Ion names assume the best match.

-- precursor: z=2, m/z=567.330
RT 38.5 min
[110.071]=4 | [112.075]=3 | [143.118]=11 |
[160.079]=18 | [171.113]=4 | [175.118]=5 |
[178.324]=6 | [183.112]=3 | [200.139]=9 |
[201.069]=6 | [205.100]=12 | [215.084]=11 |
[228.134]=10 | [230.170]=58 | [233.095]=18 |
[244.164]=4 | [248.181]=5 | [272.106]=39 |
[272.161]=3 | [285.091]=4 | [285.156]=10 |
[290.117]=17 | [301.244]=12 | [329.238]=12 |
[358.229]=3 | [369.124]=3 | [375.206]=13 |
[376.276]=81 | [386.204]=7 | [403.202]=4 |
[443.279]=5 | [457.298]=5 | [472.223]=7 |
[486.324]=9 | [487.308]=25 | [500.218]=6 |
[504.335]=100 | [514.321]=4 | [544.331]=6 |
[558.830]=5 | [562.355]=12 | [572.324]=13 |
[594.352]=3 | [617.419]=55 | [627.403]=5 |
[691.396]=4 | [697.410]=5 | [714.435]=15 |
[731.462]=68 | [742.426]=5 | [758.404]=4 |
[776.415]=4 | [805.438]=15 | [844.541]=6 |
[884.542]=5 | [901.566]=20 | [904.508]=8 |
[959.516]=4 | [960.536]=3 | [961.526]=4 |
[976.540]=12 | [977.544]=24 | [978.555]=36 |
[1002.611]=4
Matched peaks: 376.28 [y(1)], 504.34 [y(2)], 617.42 [y(3)], 731.46 [y(4)], 844.54 [y(5)], 901.57 [y(6)], 1002.61 [y(7)], 233.10 [b(2)], 290.12 [b(3)], 403.20 [b(4)], 486.32 [y(2)-H2O], 487.31 [y(2)-NH3], 714.44 [y(4)-NH3], 884.54 [y(6)-NH3], 215.08 [b(2)-H2O], 272.11 [b(3)-H2O], 500.22 [b(5)-NH3], 205.10 [a(2)], 375.21 [a(4)], 143.12 [GL-CO internal], 171.11 [GL internal], 200.14 [LN-CO internal], 228.13 [LN internal], 272.16 [TGL internal], 285.16 [GLN internal], 386.20 [TGLN internal], 230.17 [whole tag]
Suggested sequence: MTGLNLQK[TMT6plex]
ID confidence: 0.99
Modified residues: a TMT 6/10/11-plex tag on K8 | Formula: C46[13C]4H89N12[15N]O14S | Monoisotopic mass: 1132.6477 Da | Matched intensity: 69% | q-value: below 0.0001 | From protein: Small ribosomal subunit protein mS22 (MRPS22, P82650) | Protein's organism: Homo sapiens | Measured neutral mass: 1132.645 Da | Residues the ladder does not order: none

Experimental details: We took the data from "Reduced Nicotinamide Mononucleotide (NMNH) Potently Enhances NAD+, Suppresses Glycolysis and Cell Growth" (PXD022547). The sample originates from Homo sapiens. Experimental condition: material: cultured cells. Peptides were generated by digestion with trypsin. How were the spectra acquired? On Orbitrap Fusion Lumos, using HCD.